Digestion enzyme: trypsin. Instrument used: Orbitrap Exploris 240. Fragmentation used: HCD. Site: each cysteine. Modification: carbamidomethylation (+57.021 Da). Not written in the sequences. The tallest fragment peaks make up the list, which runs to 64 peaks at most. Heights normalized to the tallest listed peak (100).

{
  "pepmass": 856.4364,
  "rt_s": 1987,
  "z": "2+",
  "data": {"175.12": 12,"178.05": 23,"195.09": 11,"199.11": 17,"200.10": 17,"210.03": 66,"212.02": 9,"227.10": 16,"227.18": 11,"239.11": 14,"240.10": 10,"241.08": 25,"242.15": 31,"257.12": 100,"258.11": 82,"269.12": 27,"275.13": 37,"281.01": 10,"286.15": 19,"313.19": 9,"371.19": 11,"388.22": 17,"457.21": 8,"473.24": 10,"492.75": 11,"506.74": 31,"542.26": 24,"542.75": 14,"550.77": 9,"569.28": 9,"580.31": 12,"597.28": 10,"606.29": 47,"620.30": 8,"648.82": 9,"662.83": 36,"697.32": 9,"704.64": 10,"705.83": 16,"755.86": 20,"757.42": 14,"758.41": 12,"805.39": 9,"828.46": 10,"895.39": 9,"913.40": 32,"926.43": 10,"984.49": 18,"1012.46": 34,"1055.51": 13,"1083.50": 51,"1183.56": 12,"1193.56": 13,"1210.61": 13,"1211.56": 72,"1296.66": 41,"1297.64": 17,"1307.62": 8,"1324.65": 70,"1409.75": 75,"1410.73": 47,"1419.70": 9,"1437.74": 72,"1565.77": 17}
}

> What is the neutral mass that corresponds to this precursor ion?
Computed: 1710.858 Da. Method: (m/z − 1.00728) × 2.

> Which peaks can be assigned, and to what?
- 275.13: y2
- 388.22: y3
- 286.15: b2
- 569.28: b5
- 697.32: b6
- 913.40: b8
- 457.21: b8²⁺
- 1012.46: b9
- 506.74: b9²⁺
- 1083.50: b10
- 542.26: b10²⁺
- 1211.56: b11
- 606.29: b11²⁺
- 1324.65: b12
- 662.83: b12²⁺
- 1437.74: b13
- 1565.77: b14
- 257.12: y2-H2O
- 258.11: y2-NH3
- 371.19: y3-NH3
- 269.12: b2-NH3
- 895.39: b8-H2O
- 1193.56: b11-H2O
- 597.28: b11-H2O²⁺
- 1307.62: b12-NH3
- 1419.70: b13-H2O
- 1055.51: a10
- 1296.66: a12
- 200.10: internal AQ
- 227.18: internal LI
- 242.15: internal QL
- 313.19: internal AQL

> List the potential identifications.
ERPGEQSEVAQLIQQ (confidence 0.99)